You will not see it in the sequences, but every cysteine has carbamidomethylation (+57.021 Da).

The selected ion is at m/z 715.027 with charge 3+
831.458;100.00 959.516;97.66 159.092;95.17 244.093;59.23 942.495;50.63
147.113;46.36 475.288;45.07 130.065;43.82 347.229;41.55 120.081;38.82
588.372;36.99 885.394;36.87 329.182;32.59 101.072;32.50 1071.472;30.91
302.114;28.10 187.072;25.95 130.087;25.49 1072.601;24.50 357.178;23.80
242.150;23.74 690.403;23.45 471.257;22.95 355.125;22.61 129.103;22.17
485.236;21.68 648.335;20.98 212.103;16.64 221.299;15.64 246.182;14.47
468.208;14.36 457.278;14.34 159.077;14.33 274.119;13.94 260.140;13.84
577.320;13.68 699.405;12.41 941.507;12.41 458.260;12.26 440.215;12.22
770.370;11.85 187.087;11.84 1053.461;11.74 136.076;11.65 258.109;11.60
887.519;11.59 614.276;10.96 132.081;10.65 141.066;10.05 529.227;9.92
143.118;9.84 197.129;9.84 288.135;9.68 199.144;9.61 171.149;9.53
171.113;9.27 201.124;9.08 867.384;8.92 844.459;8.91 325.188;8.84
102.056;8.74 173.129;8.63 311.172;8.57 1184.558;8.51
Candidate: GEGLQEGVDWLQDQIQTVK
Estimated probability: 0.99
Mods: none
Molecular formula: C93H147N25O33
Calculated monoisotopic mass: 2142.0593 Da
Cleavages seen: 15 of 18
Source protein: ADP-ribosylation factor-like protein 6 (ARL6, Q9H0F7)
Taxon: Homo sapiens
Measured neutral mass: 2142.059 Da
Interpreted peaks:
- 831.458: y7
- 959.516: y8
- 159.092: immonium W
- 244.093: b3
- 942.495: y8-NH3
- 147.113: y1
- 475.288: y4
- 347.229: y3
- 588.372: y5
- 885.394: b9
- 329.182: a4
- 101.072: immonium Q
- 1071.472: b10
- 302.114: DW internal
- 187.072: b2
- 130.087: y1-NH3
- 1072.601: y9
- 357.178: b4
- 242.150: LQ internal
- 471.257: y8-H2O(2+)
- 129.103: y1-H2O
- 485.236: b5
- 246.182: y2
- 468.208: b5-NH3
- 457.278: y4-H2O
- 159.077: a2
- 274.119: DW-CO internal
- 699.405: y6-NH3
- 941.507: y8-H2O
- 458.260: y4-NH3
- 770.370: b8
- 1053.461: b10-H2O
- 258.109: QE internal
- 614.276: b6
- 143.118: GL-CO internal
- 171.113: GL internal
- 201.124: TV internal
- 867.384: b9-H2O
- 102.056: immonium E
- 173.129: TV-CO internal
- 1184.558: b11

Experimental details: Sample organism: Homo sapiens. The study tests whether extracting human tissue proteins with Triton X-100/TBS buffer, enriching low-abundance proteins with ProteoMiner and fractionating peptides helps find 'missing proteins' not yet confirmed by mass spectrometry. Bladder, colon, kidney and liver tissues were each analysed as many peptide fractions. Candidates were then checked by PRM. Sample conditions: material: bladder tissue; method: LC-MS/MS, Q Exactive HF. Digestion was done with trypsin. Precursors were fragmented using HCD.